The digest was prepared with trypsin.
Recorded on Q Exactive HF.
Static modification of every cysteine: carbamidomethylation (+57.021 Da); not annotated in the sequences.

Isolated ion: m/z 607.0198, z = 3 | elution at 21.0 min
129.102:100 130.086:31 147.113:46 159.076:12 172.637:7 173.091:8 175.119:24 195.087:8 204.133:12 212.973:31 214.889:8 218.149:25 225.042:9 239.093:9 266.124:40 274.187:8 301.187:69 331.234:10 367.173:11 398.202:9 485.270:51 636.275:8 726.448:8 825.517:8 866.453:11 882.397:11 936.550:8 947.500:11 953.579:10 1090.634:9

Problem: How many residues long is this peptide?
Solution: 17 residues long.

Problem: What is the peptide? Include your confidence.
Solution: KSAELTVHQVLKPSPGK
Confidence: near certain, 99%

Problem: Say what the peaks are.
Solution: y1-H2O at 129.102, y1-NH3 at 130.086, y1 at 147.113, int. SA at 159.076, y2 at 204.133, y3 at 301.187, b4-H2O at 398.202, y5 at 485.270, y7 at 726.448, y8 at 825.517, y9-NH3 at 936.550, y9 at 953.579, y10 at 1090.634
Another precursor seems to contribute: AGHTEASIDLAK (2+, m/z 606.81): y2 at 218.149, b3 at 266.124, y3 at 331.234, b4 at 367.173, b9 at 882.397, y9 at 947.500